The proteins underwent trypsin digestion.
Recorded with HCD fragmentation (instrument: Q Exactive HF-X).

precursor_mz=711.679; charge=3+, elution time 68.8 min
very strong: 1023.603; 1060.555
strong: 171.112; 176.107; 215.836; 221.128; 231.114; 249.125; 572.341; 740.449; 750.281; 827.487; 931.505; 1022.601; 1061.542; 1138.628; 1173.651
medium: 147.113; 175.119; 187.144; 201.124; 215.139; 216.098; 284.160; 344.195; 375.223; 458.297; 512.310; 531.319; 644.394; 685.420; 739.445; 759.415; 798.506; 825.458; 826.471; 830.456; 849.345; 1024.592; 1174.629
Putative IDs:
* EVGLPHPIPIAC(cam)VGC(cam)GDADR [about even, 60%]
Precursor neutral mass: 2132.015 Da
Annotated peaks:
mz,ion
750.281,y7+
201.124,a2+
175.119,y1+
849.345,y8+
825.458,b8-H2O+